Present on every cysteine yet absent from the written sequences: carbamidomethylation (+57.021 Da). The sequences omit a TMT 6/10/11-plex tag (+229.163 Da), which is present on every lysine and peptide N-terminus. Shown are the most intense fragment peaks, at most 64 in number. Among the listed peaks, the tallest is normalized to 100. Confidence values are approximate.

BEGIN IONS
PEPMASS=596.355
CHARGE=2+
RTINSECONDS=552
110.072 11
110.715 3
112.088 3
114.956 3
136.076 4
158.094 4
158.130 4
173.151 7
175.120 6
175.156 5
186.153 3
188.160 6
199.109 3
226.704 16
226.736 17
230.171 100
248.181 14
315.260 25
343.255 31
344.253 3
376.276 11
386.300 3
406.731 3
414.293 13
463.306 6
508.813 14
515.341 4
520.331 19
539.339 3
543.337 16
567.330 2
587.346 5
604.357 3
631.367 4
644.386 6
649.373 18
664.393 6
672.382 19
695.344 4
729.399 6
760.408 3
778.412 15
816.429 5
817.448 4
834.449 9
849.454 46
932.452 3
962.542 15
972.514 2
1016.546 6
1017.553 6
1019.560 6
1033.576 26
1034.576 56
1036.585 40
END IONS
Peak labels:
- y1, 376.28
- y2, 463.31
- y3, 520.33
- y4, 649.37
- y5, 778.41
- y6, 849.45
- b1, 343.26
- b2, 414.29
- b3, 543.34
- b4, 672.38
- b5, 729.40
- b6, 816.43
- y4-H2O, 631.37
- y5-H2O, 760.41
- a1, 315.26
- a2, 386.30
- a3, 515.34
- a4, 644.39
- parent-H2O++, 587.35
- cleaved tag, 230.17
- b1 13C, 344.25
Top candidate: IAEEGSK [90%]
Mods: only the fixed ones
Chemical formula: C46[13C]8H92N10[15N]2O17
Calculated monoisotopic mass: 1190.6912 Da
Matched intensity: 53%
Bonds covered: 6 of 6
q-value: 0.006
Precursor neutral mass: 1190.695 Da

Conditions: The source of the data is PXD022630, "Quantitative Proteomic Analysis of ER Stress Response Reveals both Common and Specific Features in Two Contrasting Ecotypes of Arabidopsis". The analysed material came from Arabidopsis thaliana. Conditions of this sample: material: whole seedlings. Proteins were digested with trypsin. For these measurements the instrument was Q Exactive and fragmentation was done by HCD.